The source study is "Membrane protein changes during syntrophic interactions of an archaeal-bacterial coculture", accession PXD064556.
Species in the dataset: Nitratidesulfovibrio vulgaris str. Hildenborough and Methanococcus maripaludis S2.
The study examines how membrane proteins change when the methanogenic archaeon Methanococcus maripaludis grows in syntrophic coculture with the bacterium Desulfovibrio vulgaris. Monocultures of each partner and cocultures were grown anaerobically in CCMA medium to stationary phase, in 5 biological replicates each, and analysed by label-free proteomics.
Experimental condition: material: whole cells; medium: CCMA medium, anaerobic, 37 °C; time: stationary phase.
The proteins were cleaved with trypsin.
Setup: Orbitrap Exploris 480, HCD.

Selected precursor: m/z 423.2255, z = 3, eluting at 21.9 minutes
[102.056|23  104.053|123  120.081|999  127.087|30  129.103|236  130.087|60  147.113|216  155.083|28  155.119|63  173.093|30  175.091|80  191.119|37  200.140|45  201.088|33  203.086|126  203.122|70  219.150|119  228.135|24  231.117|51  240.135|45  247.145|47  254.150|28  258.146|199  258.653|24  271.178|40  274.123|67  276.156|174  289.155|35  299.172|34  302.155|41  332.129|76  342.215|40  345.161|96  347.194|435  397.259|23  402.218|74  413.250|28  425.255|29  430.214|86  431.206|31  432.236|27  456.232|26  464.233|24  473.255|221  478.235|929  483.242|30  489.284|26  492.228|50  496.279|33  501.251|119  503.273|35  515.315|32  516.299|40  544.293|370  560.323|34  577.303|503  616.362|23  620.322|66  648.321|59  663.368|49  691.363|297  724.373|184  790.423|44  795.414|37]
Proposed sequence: AKAMAAFVMAEK
Confidence: secure
Runners-up: none found
Modifications: none; Formula: C56H94N14O15S2; Theoretical neutral mass: 1266.6465 Da; Bond coverage: 10 of 11; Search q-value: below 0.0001
Marked peaks: 147.113 = y1, 276.156 = y2, 347.194 = y3, 478.235 = y4, 577.303 = y5, 289.155 = y5++, 724.373 = y6, 795.414 = y7, 200.140 = b2, 271.178 = b3, 402.218 = b4, 473.255 = b5, 544.293 = b6, 691.363 = b7, 790.423 = b8, 129.103 = y1-H2O, 130.087 = y1-NH3, 258.146 = y2-H2O, 254.150 = b3-NH3, 127.087 = b3-H2O++, 456.232 = b5-NH3, 516.299 = a6, 663.368 = a7, 173.093 = internal AE-CO, 175.091 = internal AM-CO, 201.088 = internal AE, 203.086 = internal AM, 203.122 = internal VM-CO, 219.150 = internal FV-CO, 231.117 = internal VM, 247.145 = internal FV, 274.123 = internal AMA, 302.155 = internal VMA, 332.129 = internal MAE, 345.161 = internal AMAA, 102.056 = imm. E, 104.053 = imm. M, 120.081 = imm. F